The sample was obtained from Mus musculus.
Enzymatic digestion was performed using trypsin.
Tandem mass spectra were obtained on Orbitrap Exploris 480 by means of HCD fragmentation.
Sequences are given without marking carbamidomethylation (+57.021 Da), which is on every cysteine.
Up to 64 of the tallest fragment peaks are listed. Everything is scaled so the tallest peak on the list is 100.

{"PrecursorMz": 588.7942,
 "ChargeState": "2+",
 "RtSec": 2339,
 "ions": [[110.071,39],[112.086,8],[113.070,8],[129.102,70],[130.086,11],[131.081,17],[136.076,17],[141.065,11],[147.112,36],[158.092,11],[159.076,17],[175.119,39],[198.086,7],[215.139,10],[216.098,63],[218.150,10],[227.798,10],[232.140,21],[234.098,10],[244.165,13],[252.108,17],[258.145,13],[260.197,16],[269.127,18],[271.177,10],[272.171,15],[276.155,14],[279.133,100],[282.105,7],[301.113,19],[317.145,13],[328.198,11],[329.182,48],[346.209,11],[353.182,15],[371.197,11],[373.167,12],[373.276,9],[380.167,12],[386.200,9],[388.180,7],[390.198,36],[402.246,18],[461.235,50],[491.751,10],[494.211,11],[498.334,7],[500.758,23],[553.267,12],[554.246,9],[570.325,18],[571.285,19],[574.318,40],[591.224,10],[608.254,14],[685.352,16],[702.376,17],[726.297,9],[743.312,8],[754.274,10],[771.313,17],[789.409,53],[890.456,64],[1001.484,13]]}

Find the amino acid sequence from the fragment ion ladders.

The neutral mass calculated from the precursor m/z 588.7942 and charge 2+ is 1175.574 Da.

Here is the y series, read from the C-terminus and starting from water plus a proton (19.018):
y1 147.112: +128.094 = K
y2 276.155: +129.043 = E
y3 390.198: +114.043 = N
y4 461.235: +71.037 = A
y5 574.318: +113.083 = L/I
y6 702.376: +128.058 = Q
y7 789.409: +87.033 = S
y8 890.456: +101.047 = T
MH+ - last y ion: 286.13 = unidentified residues

b ions, from the N-terminus, starting at a proton (1.007):
b2 159.076: +158.069 = a gap (could be A + S, or G + T, in either order)
b4 388.180: +229.104 = a gap (could be Q + T, in either order)

Joining the ladders at b 159.076 and y 890.456: 128.06 = Q

So far the sequence reads [158.069]QTSQLANEK, with masses in place of the unread parts. L = Leu or Ile.

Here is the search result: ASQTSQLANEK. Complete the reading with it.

158.069: AS, 158.069 by calculation
Calculated mass 1175.578 Da; observed 1175.574 Da.

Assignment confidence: secure
Peak labels: [(147.11, "y1"), (276.16, "y2"), (390.20, "y3"), (461.24, "y4"), (574.32, "y5"), (702.38, "y6"), (789.41, "y7"), (890.46, "y8"), (159.08, "b2"), (388.18, "b4"), (129.10, "y1-H2O"), (130.09, "y1-NH3"), (258.15, "y2-H2O"), (373.17, "y3-NH3"), (685.35, "y6-NH3"), (386.20, "y7-H2O^2+"), (1001.48, "y9-NH3"), (500.76, "y9-H2O^2+"), (141.07, "b2-H2O"), (269.13, "b3-H2O"), (131.08, "a2"), (317.15, "int. SQT"), (329.18, "int. SQL")]
Apparently also in the isolation window: GGHQNNYKPY [z=2] - b3 252.11, y2 279.13, b4 380.17, b5 494.21, b6 608.25, b7 771.31